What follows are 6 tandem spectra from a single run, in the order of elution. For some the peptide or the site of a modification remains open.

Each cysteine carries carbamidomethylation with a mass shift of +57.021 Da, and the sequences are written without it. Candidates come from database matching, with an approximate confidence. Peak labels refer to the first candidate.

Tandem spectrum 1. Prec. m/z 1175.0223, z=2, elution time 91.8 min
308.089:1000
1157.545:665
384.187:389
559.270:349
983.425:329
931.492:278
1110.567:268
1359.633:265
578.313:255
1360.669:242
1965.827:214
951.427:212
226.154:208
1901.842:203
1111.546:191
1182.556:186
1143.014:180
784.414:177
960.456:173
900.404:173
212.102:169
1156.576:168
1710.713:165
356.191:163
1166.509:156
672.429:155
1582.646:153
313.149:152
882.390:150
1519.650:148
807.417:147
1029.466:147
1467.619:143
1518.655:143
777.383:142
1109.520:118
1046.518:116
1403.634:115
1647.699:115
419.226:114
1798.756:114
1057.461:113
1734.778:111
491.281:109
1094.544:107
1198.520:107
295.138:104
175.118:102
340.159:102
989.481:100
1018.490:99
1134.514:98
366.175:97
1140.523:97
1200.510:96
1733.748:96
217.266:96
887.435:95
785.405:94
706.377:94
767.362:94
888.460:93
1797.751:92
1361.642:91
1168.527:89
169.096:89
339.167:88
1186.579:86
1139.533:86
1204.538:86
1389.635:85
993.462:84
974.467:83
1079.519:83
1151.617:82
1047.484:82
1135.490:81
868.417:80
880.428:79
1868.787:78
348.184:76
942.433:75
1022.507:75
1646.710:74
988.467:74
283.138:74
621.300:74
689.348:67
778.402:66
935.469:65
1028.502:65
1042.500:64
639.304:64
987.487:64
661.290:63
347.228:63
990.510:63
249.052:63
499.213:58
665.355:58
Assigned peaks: 347.228 -> y3 +TVK, 491.281 -> y5 +GS, 578.313 -> y6 +S, 706.377 -> y7 +Q, 807.417 -> y8 +T, 935.469 -> y9 +Q, 1022.507 -> y10 +S, 1582.646 -> y16, 1710.713 -> y18 +GA, 1797.751 -> y19 +S, 1868.787 -> y20 +A, 1965.827 -> y21 +P, 983.425 -> y21^2, 169.096 -> b2 +AP, 283.138 -> b3 +N, 384.187 -> b4 +T, 639.304 -> b7 +PAS, 767.362 -> b9 +GA, 689.348 -> y7-17, 1467.619 -> y15-18, 1518.655 -> y16-64, 1646.710 -> y18-64, 1733.748 -> y19-64, 1901.842 -> y21-64, 951.427 -> y21-64^2, 366.175 -> b4-18, 621.300 -> b7-18, 356.191 -> a4, 1143.014 -> precursor-64^2, 1166.509 -> precursor-17^2, 295.138 -> internal PNT-18, 313.149 -> internal PNT, 1519.650 -> y16-64 iso1, 1798.756 -> y19 iso1
Leading candidate: APNTPASGAN(-nh3)GDGSM(ox)SQTQSGSTVK - 0.70

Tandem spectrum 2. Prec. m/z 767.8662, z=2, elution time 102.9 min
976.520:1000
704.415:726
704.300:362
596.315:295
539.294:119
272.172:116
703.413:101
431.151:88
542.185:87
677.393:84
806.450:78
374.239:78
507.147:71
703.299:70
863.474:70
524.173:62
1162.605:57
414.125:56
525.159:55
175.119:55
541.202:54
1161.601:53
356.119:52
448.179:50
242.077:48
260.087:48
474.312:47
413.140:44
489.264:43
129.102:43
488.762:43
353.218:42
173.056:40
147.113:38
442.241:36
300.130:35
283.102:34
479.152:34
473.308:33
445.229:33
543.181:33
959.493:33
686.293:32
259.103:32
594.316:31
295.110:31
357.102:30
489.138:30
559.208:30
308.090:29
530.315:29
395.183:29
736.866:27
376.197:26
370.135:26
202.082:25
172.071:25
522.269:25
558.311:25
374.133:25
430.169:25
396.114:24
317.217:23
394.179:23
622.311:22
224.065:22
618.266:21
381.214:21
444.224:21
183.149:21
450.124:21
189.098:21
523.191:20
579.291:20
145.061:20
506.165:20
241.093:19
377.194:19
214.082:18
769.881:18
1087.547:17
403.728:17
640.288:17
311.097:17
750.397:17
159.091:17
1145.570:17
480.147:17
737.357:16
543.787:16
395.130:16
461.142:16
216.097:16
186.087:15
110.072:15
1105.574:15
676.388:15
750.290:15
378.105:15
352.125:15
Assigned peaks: 175.119 -> y1 +R, 272.172 -> y2 +P, 442.241 -> y4 +P(ox)G, 539.294 -> y5 +P, 596.315 -> y6 +G, 806.450 -> y8 +PI, 403.728 -> y8^2, 863.474 -> y9 +G, 976.520 -> y10 +P(ox), 488.762 -> y10^2, 1161.601 -> y12 +GQ, 173.056 -> b2 +DG, 260.087 -> b3 +S, 374.133 -> b4 +N, 431.151 -> b5 +G, 559.208 -> b6 +Q, 522.269 -> y5-17, 579.291 -> y6-17, 959.493 -> y10-17, 1087.547 -> y11-17, 242.077 -> b3-18, 356.119 -> b4-18, 357.102 -> b4-17, 413.140 -> b5-18, 414.125 -> b5-17, 541.202 -> b6-18, 542.185 -> b6-17, 145.061 -> a2, 172.071 -> internal NG, 186.087 -> internal GQ, 202.082 -> internal SN, 241.093 -> internal GSN-18, 259.103 -> internal GSN, 300.130 -> internal NGQ, 381.214 -> internal P(ox)GPI, 489.264 -> y10^2 iso1, 1162.605 -> y12 iso1
Leading candidate: DGSNGQP(ox)GPIGPP(ox)GPR - 0.75

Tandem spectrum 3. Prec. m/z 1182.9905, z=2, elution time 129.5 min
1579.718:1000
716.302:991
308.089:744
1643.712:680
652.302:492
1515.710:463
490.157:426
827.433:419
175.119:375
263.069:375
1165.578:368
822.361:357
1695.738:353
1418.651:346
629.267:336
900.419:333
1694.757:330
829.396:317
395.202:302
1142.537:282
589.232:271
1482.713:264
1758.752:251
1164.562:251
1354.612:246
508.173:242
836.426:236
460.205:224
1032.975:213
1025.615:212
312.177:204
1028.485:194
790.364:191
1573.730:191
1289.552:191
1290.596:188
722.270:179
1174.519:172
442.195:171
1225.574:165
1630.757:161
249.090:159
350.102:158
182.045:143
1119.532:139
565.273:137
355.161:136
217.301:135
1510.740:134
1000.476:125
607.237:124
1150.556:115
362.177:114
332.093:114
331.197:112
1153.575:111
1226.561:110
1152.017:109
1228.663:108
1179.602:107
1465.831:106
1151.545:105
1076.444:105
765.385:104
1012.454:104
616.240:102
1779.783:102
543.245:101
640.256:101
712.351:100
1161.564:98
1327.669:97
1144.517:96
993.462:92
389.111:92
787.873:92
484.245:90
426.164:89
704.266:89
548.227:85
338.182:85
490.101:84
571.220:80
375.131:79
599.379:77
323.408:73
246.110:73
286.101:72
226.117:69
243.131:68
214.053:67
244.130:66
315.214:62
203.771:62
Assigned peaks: 175.119 -> y1 +R, 338.182 -> y2 +Y, 395.202 -> y3 +G, 1289.552 -> y11, 1643.712 -> y14 +PQE, 822.361 -> y14^2, 1758.752 -> y15 +D, 263.069 -> b2 +DM(ox), 350.102 -> b3 +S, 508.173 -> b5 +GT, 607.237 -> b6 +V, 722.270 -> b7 +D, 286.101 -> b3-64, 332.093 -> b3-18, 389.111 -> b4-18, 490.157 -> b5-18, 589.232 -> b6-18, 704.266 -> b7-18, 246.110 -> internal SGT, 355.161 -> internal PQE
Leading candidate: DM(ox)SGTVDPQEM(diox)NQAISSMGYR - 0.30; alternatively DM(ox)SGTVDPQEMNQAISSM(diox)GYR - 0.10

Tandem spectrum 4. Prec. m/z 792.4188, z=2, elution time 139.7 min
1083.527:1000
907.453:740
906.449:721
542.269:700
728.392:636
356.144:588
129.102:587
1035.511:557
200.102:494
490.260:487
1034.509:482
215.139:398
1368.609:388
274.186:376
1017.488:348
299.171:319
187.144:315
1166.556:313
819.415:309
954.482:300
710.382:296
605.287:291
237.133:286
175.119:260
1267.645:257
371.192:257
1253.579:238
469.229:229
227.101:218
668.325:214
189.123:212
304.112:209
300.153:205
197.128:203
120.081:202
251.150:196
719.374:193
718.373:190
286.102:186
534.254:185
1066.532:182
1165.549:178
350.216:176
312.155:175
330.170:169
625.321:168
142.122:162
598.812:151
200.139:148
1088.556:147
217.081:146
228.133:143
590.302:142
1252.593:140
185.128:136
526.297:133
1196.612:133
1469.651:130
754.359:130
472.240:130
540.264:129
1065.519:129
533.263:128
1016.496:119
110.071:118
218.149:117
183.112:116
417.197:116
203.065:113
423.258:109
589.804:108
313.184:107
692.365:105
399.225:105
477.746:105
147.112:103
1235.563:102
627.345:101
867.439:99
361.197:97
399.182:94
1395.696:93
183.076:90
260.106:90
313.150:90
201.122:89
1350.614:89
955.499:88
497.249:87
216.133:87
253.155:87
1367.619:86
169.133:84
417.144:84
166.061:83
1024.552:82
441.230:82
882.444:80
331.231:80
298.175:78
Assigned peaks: 189.123 -> y2 +VA, 526.297 -> b5, 627.345 -> b6 +T, 728.392 -> b7 +T, 954.482 -> b9 +PE, 477.746 -> b9^2, 1083.527 -> b10 +E, 542.269 -> b10^2, 1196.612 -> b11 +I, 598.812 -> b11^2, 1267.645 -> b12 +A, 1395.696 -> b13 +Q, 299.171 -> y3-18, 300.153 -> y3-17, 371.192 -> y4-17, 313.150 -> b3-17, 710.382 -> b7-18, 469.229 -> b9-17^2, 1065.519 -> b10-18, 533.263 -> b10-18^2, 589.804 -> b11-18^2, 590.302 -> b11-17^2, 625.321 -> b12-18^2, 298.175 -> internal PVT, 313.184 -> internal SKP, 356.144 -> internal PEE, 399.225 -> internal PVTT, 540.264 -> internal PEEIA, 668.325 -> internal PEEIAQ
Leading candidate: NSKPVTTPEEIAQVA - 0.99

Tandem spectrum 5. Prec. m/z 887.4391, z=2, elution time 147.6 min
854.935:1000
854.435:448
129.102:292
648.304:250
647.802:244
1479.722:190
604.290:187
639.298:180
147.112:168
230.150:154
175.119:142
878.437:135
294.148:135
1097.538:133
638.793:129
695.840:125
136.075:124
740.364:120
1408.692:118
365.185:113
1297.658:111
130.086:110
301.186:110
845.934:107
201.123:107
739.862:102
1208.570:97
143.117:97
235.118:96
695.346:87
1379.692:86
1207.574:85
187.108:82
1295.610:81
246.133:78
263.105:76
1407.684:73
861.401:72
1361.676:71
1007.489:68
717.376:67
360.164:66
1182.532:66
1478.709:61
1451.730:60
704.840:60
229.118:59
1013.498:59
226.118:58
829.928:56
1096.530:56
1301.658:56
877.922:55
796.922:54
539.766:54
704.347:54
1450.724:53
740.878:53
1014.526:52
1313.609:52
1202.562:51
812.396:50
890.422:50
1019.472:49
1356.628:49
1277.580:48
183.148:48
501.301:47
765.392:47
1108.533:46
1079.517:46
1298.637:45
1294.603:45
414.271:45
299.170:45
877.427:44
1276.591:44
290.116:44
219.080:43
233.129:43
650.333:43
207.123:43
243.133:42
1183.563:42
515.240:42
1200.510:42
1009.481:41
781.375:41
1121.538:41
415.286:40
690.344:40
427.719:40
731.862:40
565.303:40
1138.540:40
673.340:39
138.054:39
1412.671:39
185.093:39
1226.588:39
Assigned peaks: 147.112 -> y1 +K, 294.148 -> y2 +M(ox), 365.185 -> y3 +A, 565.303 -> y5 +SL, 765.392 -> y7 +AE, 229.118 -> b2 +DL, 650.333 -> b5 +QHR, 878.437 -> b7 +LD, 1007.489 -> b8 +E, 539.766 -> b9^2 +A, 1207.574 -> b10 +E, 604.290 -> b10^2, 1294.603 -> b11 +S, 647.802 -> b11^2, 1407.684 -> b12 +L, 704.347 -> b12^2, 1478.709 -> b13 +A, 739.862 -> b13^2, 129.102 -> y1-18, 130.086 -> y1-17, 230.150 -> y2-64, 301.186 -> y3-64, 414.271 -> y4-64, 501.301 -> y5-64, 1276.591 -> b11-18, 1277.580 -> b11-17, 638.793 -> b11-18^2, 639.298 -> b11-17^2, 695.346 -> b12-18^2, 695.840 -> b12-17^2, 201.123 -> a2, 1379.692 -> a12, 1450.724 -> a13, 854.435 -> precursor-64^2, 877.427 -> precursor-18^2, 877.922 -> precursor-17^2, 648.304 -> b11^2 iso1, 740.364 -> b13^2 iso1, 854.935 -> precursor-64^2 iso1, 1208.570 -> b10 iso1, 1295.610 -> b11 iso1, 1408.692 -> b12 iso1, 1451.730 -> a13 iso1, 1479.722 -> b13 iso1
Leading candidate: DLQHRLDEAESLAM(ox)K via the M+2 peak - 0.99

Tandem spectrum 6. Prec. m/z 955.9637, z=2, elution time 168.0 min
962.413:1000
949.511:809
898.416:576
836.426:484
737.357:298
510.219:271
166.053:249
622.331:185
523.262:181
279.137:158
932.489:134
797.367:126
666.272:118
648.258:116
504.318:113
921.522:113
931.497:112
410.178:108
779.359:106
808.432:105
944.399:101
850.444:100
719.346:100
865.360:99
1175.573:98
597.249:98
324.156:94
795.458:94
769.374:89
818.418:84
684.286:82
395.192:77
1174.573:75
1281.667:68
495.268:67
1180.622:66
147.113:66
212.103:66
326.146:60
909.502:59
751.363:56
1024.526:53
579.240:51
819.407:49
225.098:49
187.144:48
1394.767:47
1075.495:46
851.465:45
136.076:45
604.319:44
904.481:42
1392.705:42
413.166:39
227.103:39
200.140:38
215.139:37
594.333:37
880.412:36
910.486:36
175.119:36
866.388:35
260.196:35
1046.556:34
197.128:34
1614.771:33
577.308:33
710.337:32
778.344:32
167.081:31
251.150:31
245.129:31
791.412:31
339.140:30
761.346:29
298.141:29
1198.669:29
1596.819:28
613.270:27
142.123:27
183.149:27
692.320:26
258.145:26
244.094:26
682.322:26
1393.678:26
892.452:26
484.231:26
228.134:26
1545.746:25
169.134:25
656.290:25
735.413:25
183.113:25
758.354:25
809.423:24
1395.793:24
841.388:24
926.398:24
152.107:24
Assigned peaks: 166.053 -> y1 +M(ox), 279.137 -> y2 +I, 865.360 -> y8, 962.413 -> y9 +P, 1075.495 -> y10 +L, 1174.573 -> y11 +V, 225.098 -> b2 +HS, 339.140 -> b3 +N, 410.178 -> b4 +A, 523.262 -> b5 +L, 622.331 -> b6 +V, 737.357 -> b7 +D, 836.426 -> b8 +V, 949.511 -> b9 +L, 1046.556 -> b10 +P, 1545.746 -> b15, 215.139 -> y2-64, 898.416 -> y9-64, 944.399 -> y9-18, 604.319 -> b6-18, 719.346 -> b7-18, 818.418 -> b8-18, 819.407 -> b8-17, 931.497 -> b9-18, 932.489 -> b9-17, 1614.771 -> b16-18, 495.268 -> a5, 594.333 -> a6, 808.432 -> a8, 227.103 -> internal PE, 298.141 -> internal PEA, 324.156 -> internal PPE, 395.192 -> internal PPEA, 413.166 -> internal PEAD, 510.219 -> internal PPEAD, 597.249 -> internal PPEADS, 1175.573 -> y11 iso1
Leading candidate: HSNALVDVLPPEADSSIM(ox) - 0.99

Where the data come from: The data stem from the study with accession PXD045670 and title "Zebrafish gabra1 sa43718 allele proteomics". The biological source of the sample is Danio rerio. Experimental condition: material: whole brain homogenate. Cleavage enzyme: trypsin. Note that the instrument was Q Exactive.